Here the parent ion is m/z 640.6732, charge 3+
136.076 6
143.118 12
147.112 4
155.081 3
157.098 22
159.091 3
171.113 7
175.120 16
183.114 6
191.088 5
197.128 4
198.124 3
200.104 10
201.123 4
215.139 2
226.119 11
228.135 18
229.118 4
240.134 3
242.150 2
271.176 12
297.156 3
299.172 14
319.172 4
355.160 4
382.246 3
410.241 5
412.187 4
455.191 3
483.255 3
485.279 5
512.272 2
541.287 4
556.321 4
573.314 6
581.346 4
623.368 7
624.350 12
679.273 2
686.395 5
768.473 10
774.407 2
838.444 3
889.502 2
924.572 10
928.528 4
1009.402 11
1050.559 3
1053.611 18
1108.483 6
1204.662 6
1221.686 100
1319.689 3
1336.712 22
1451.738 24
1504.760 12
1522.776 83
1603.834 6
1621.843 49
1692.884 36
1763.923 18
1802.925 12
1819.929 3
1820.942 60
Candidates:
  VGAAVADDHREILGINNR, firm
PTMs: none
Elemental formula: C80H134N28O27
Calculated mass: 1918.9973 Da
Mass error: +0.2 ppm
Backbone bonds with an ion: 12 of 17
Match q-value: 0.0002
Protein: Bifunctional protein GlmU (glmU, A0ABY3ZA39)
Residues: 224-241
Protein's organism: Streptomyces rimosus
Precursor neutral mass: 1918.998 Da
Peak labels: 175.12 -> y1, 573.31 -> y5, 686.40 -> y6, 928.53 -> y8, 1221.69 -> y10, 1336.71 -> y11, 1451.74 -> y12, 1522.78 -> y13, 1621.84 -> y14, 1692.88 -> y15, 1763.92 -> y16, 1820.94 -> y17, 157.10 -> b2, 228.14 -> b3, 299.17 -> b4, 1204.66 -> y10-NH3, 1319.69 -> y11-NH3, 1504.76 -> y13-H2O, 1603.83 -> y14-H2O, 1802.93 -> y17-H2O, 271.18 -> a4, 143.12 -> internal AV-CO, 171.11 -> internal AV, 200.10 -> internal GAA, 242.15 -> internal AAV

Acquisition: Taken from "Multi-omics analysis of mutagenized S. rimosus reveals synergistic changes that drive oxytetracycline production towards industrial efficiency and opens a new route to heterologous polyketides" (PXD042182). The sample comes from Streptomyces rimosus subsp. rimosus. Conditions of this sample: material: cells. Digestion: trypsin. Spectra from Q Exactive HF. The software merged each recognised isotope cluster into one peak at charge 1.